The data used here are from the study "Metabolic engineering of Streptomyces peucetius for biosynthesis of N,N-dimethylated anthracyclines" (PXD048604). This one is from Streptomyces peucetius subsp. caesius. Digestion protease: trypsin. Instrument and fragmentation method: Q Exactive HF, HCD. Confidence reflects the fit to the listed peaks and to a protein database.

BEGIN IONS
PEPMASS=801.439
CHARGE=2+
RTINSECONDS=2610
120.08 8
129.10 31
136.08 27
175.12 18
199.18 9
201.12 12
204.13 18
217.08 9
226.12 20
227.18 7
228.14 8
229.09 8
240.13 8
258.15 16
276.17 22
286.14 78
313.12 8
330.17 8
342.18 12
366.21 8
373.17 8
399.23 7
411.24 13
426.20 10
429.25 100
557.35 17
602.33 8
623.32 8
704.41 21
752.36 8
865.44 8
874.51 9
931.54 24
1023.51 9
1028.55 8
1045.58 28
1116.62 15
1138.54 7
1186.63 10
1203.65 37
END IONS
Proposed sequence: GDLLSANGGIFKPQGK
Reliability: confident, 99%
Modified residues: none | Chemical formula: C71H116N20O22 | Calculated monoisotopic mass: 1600.8573 Da | Bond coverage: 10 of 15 | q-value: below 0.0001 | Protein: Malate dehydrogenase (mdh, A0ABY6IAB7) | Protein positions: 100-115 | Species: Streptomyces peucetius | Precursor neutral mass: 1600.863 Da | Order not fixed by the main ion series: G1-L3, G9-I10, P13-Q14, G15-K16
Explained peaks: 120.08 (imm F) | 129.10 (y1-18) | 199.18 (LL-28 internal) | 201.12 (LS internal) | 204.13 (y2) | 226.12 (PQ internal) | 227.18 (LL internal) | 228.14 (GGI internal) | 229.09 (NGG internal) | 258.15 (a3) | 276.17 (FK internal) | 286.14 (b3) | 342.18 (NGGI internal) | 399.23 (b4) | 411.24 (y4-18) | 429.25 (y4) | 557.35 (y5) | 602.33 (y12^2) | 704.41 (y6) | 874.51 (y8) | 931.54 (y9) | 1028.55 (y10-17) | 1045.58 (y10) | 1116.62 (y11) | 1186.63 (y12-17) | 1203.65 (y12)